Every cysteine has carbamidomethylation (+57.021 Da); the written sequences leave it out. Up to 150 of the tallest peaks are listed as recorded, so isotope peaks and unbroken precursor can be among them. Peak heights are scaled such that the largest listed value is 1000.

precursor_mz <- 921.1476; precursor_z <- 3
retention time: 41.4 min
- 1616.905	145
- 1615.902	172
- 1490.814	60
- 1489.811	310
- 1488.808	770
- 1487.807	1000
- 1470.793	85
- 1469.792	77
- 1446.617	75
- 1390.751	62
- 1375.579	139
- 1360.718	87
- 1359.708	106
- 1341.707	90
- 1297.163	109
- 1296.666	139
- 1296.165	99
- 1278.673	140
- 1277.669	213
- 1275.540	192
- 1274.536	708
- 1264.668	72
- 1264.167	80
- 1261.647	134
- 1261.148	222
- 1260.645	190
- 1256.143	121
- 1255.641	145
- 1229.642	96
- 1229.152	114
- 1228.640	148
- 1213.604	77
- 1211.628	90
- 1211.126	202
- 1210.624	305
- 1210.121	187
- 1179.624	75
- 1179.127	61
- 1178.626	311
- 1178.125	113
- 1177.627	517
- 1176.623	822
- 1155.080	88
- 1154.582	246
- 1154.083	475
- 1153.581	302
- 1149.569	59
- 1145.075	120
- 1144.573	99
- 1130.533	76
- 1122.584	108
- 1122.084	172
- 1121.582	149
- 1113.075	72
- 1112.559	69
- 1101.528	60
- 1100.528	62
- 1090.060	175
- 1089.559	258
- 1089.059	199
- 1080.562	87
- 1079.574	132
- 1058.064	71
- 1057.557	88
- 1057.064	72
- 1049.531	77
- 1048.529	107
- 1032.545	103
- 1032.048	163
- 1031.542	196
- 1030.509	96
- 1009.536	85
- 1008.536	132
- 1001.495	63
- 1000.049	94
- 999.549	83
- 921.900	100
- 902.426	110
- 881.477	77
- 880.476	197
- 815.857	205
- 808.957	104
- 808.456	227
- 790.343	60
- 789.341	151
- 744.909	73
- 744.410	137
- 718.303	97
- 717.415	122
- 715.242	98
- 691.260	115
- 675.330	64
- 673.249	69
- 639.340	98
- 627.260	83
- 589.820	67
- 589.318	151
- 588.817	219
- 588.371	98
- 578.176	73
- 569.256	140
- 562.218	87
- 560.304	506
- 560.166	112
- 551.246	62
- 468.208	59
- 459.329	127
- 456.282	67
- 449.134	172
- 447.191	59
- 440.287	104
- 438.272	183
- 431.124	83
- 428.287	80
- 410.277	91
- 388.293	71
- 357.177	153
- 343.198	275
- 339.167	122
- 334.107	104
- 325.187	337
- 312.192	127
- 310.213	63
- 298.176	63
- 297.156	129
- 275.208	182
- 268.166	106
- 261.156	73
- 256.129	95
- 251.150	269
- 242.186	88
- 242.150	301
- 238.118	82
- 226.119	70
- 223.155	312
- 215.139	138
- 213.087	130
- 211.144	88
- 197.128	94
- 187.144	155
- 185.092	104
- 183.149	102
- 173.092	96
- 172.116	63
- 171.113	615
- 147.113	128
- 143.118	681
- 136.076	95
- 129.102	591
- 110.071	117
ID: GLATLEDGM[Oxidation]EIKPLTPAQYEEALKK
Reliability: 99%
Modifications: oxidation on M9 | Calculated monoisotopic mass: 2760.4255 Da | Matched intensity: 70% | Cleavages seen: 20 of 24 | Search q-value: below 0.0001 | Neutral mass: 2760.421 Da
Peak identities: y1-H2O = 129.10; imm Y = 136.08; a2 = 143.12; y1 = 147.11; b2 = 171.11; b2 iso1 = 172.12; int. AT = 173.09; int. PL-CO = 183.15; int. TL-CO = 187.14; int. TL-H2O = 197.13; int. PL = 211.14; int. TL = 215.14; b3 = 242.15; int. IK = 242.19; y2 = 275.21; int. PAQ = 297.16; int. PLT = 312.19; b4-H2O = 325.19; int. GM[Oxidation]E = 334.11; b4 = 343.20; y3 = 388.29; a5 = 428.29; b5-H2O = 438.27; int. KPLT = 440.29; int. GM[Oxidation]EI = 447.19; int. EDGM[Oxidation] = 449.13; b5 = 456.28; y4 = 459.33; y5 = 588.37; y10++ = 588.82; y10++ iso1 = 589.32; y10++ iso2 = 589.82; y11++ = 639.34; y6 = 717.42; int. PAQYEE = 718.30; y13++ = 744.41; y13++ iso1 = 744.91; y14++ = 808.46; y14++ iso1 = 808.96; y7 = 880.48; y7 iso1 = 881.48; y18-CH4SO++ = 999.55; y18-CH4SO++ iso1 = 1000.05; y8 = 1008.54; y8 iso1 = 1009.54; y18++ = 1031.54; y18++ iso1 = 1032.05; y18++ iso2 = 1032.55; y19-CH4SO++ = 1057.06; y19-CH4SO++ iso1 = 1057.56; y19-CH4SO++ iso2 = 1058.06; y9 = 1079.57; y19++ = 1089.06; y19++ iso1 = 1089.56; y19++ iso2 = 1090.06; y20-CH4SO++ = 1121.58; y20-CH4SO++ iso1 = 1122.08; y20-CH4SO++ iso2 = 1122.58; y20-H2O++ = 1144.57; y20-H2O++ iso1 = 1145.08; y20++ = 1153.58; y20++ iso1 = 1154.08; y20++ iso2 = 1154.58; y20++ iso3 = 1155.08; y10 = 1176.62; y10 iso1 = 1177.63; y21-CH4SO++ = 1178.13; y21-CH4SO++ iso1 = 1178.63; y21-CH4SO++ iso2 = 1179.13; y21-CH4SO++ iso3 = 1179.62; y21++ = 1210.12; b12-CH4SO = 1210.62; b12-CH4SO iso1 = 1211.63; y22++ = 1260.65; y22++ iso1 = 1261.15; y22++ iso2 = 1261.65; y23-CH4SO++ = 1264.17; y23-CH4SO++ iso1 = 1264.67; y11 = 1277.67; y11 iso1 = 1278.67; y23++ = 1296.17; y23++ iso1 = 1296.67; y23++ iso2 = 1297.16; y12 = 1390.75; y13-H2O = 1469.79; y13-NH3 = 1470.79; y13 = 1487.81; y13 iso1 = 1488.81; y13 iso2 = 1489.81; y13 iso3 = 1490.81; y14 = 1615.90; y14 iso1 = 1616.91

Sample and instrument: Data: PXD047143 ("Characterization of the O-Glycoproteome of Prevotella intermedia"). Sample source (organism): Prevotella intermedia ATCC 25611 = DSM 20706. Sample details: strain: ATCC 25611. Enzymatic digestion was performed using trypsin. Note that the instrument was Orbitrap Fusion Lumos.